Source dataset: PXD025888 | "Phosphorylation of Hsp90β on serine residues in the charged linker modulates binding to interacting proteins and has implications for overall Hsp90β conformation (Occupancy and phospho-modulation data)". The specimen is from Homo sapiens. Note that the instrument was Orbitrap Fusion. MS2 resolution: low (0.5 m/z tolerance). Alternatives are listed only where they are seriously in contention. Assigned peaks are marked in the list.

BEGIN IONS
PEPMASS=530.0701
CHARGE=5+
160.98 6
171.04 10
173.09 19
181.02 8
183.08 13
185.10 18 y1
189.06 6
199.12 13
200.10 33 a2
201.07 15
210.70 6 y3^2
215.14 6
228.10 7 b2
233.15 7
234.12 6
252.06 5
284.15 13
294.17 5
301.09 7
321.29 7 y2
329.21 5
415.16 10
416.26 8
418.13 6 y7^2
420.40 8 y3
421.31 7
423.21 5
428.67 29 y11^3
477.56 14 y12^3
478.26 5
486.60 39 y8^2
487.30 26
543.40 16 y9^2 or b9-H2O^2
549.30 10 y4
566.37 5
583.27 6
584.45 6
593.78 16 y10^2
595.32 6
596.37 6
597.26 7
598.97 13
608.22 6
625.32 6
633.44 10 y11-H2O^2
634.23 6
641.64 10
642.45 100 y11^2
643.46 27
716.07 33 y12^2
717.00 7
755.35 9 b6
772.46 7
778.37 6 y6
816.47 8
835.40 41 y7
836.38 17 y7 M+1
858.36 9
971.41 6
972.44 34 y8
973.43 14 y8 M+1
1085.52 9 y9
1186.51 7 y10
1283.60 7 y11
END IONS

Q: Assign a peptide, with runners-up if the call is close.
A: NLYHNLC[Carbamidomethyl]TSLFPTIHGNDEVK[Label:13C(6)15N(2)]R[Label:13C(6)15N(4)]
Probability correct: 99%

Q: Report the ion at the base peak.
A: m/z 642.45, ion y11^2, the last 11 residues (PTIHGNDEVKR), charge 2+.